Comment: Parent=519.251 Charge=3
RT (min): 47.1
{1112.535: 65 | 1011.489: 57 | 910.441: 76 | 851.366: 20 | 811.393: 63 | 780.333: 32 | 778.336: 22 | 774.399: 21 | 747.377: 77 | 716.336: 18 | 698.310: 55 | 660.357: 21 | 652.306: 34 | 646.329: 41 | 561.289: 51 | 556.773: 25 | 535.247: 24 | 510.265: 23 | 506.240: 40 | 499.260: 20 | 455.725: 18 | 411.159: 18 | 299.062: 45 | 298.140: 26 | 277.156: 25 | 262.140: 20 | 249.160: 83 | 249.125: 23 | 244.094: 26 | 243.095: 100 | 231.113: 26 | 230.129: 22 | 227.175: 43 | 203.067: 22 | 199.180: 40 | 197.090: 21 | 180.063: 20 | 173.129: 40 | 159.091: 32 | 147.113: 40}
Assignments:
m/z 147.113: y1 +K
m/z 499.260: y4 +NTH
m/z 646.329: y5 +F
m/z 747.377: y6 +T
m/z 910.441: y7 +Y
m/z 455.725: y7++
m/z 1011.489: y8 +T
m/z 1112.535: y9 +T
m/z 556.773: y9++
m/z 244.094: b3 +GAD
Call: GADSITTYTFNTHK
How sure: 99%
Mods: none | Formula: C68H102N18O24 | Explained intensity: 30% | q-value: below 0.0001 | Species: Bos taurus | Order taken from the database: G1-D3, S4-I5, N11-H13

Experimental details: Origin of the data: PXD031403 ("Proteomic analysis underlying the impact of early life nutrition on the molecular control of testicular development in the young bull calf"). Biological source: Bos taurus. Conditions of this sample: material: testes parenchyma. Protease: trypsin. Instrument = Q Exactive; fragmentation = HCD.